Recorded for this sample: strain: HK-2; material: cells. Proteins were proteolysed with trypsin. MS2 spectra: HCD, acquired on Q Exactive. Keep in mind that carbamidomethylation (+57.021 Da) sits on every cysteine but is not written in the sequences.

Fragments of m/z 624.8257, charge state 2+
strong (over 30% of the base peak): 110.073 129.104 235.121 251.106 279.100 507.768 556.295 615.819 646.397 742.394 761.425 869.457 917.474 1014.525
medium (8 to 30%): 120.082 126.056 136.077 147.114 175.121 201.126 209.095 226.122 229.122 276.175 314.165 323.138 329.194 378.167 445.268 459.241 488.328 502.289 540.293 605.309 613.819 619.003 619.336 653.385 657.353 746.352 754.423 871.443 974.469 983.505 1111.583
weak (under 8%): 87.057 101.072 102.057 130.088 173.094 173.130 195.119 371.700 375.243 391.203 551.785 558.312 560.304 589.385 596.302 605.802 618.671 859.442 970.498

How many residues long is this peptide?
Residues: 10.

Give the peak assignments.
y1 +R 175.121, y4 +HFT 560.304, y5 +P 657.353, y7 +PY 917.474, y7^2 459.241, y8 +P 1014.525, y8^2 507.768, y9 +P 1111.583, y9^2 556.295, b2 +HP 235.121, b3-18 314.165, prec-18^2 615.819, Imm-H 110.073, Imm-F 120.082, Imm-Y 136.077

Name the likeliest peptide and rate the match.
{"HPPPYPHFTR": "very strong"}